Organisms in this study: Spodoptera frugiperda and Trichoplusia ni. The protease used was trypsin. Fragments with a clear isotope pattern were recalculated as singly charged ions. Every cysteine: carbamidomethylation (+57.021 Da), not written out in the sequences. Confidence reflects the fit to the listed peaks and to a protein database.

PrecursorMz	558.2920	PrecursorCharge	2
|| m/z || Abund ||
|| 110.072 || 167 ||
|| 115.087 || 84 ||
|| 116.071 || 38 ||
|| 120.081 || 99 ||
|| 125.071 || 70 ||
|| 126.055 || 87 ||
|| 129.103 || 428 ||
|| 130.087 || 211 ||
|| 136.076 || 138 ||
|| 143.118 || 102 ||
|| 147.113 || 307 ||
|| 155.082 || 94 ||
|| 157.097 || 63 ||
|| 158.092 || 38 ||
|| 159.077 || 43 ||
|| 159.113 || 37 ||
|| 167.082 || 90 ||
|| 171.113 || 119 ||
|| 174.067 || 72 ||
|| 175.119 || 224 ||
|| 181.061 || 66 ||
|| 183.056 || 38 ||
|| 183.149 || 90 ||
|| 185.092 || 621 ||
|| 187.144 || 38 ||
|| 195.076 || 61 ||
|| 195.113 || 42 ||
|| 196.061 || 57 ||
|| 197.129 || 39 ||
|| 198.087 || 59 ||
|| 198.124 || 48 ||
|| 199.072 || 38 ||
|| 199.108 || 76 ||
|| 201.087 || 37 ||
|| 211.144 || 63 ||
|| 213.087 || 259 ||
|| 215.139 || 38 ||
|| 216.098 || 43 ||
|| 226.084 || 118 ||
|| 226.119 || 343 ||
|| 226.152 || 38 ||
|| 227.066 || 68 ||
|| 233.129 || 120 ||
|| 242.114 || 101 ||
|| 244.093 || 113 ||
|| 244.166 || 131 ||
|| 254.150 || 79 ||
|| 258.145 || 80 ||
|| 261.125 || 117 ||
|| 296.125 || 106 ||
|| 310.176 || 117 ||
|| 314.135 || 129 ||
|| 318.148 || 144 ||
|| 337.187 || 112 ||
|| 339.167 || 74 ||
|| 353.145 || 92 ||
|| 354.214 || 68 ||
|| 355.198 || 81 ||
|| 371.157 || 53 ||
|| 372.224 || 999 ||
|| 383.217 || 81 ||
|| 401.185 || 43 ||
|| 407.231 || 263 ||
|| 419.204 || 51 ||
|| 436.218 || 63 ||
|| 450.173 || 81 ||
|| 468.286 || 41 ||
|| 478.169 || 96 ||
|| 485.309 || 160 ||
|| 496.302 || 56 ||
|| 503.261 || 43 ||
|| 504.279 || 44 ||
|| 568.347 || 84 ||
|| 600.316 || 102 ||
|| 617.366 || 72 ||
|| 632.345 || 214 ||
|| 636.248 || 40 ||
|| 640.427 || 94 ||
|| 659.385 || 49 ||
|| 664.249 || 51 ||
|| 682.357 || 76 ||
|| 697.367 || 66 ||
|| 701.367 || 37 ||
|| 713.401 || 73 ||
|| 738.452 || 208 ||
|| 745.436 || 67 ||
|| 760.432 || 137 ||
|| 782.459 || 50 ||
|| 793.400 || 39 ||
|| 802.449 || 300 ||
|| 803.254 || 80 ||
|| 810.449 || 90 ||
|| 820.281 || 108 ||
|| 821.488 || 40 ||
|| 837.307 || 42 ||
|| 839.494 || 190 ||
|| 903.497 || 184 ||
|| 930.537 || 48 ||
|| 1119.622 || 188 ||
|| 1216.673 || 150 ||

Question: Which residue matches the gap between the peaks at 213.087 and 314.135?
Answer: The match is threonine (T): gap 101.048, residue mass 101.048.

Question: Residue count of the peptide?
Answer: 10 residues long.

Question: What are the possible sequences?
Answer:
1. DPTGIM(+15.99)LPQK, probability 99%

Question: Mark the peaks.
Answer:
y1-18: 129.103
y1-17: 130.087
y1: 147.113
a2: 185.092
b2-18: 195.076
b2: 213.087
y2-17: 258.145
b3-18: 296.125
b3: 314.135
int(GIM(+15.99)): 318.148
b4-18: 353.145
y3-18: 354.214
y3-17: 355.198
b4: 371.157
y3: 372.224
y4-17: 468.286
y4: 485.309
y5-64: 568.347
y5: 632.345
y7-64: 738.452
y7: 802.449
y8-64: 839.494
y8: 903.497

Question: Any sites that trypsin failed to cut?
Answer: None present.

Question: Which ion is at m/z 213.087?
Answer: Peak m/z 213.087 -> b2: the first 2 residues (DP), charge 1+.

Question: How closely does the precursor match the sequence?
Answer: The computed m/z is 558.2919; the error is therefore +0.2 ppm.